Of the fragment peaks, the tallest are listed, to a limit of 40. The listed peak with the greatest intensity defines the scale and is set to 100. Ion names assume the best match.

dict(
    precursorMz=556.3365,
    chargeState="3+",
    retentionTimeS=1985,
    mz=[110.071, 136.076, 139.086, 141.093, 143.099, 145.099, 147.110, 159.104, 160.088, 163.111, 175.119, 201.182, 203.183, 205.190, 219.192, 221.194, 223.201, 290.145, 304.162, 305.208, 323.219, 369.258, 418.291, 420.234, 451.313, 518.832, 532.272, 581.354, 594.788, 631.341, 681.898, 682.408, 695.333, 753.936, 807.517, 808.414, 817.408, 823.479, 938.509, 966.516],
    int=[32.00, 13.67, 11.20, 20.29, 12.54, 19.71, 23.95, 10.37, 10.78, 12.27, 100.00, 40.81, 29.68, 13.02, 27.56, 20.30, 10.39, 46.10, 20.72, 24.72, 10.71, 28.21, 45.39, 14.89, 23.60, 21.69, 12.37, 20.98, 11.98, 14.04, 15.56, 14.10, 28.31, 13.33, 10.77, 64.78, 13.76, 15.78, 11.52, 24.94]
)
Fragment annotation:
ion	m/z
y1	175.119
y2	304.162
b1^2	369.258
b4^2	518.832
y4	532.272
y5	631.341
y7	817.408
Best candidate: (itraq8)-K(itraq8)IADVVEER, almost certain, 99%
Modifications: an iTRAQ 8-plex tag on the N-terminus and an iTRAQ 8-plex tag on K1; Share of listed intensity explained: 23%; Bonds covered: 6 of 8; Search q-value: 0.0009; Protein: Aspartate aminotransferase (C7M84_023507, A0A423U3M3); Residues: 202-210; Protein's organism: Penaeus vannamei; Order not fixed by the main ion series: A3-D4, V6-E7

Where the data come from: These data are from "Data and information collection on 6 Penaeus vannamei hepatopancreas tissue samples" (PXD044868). Organism(s): Penaeus vannamei. Cleavage enzyme: trypsin. Which instrument? Q Exactive HF.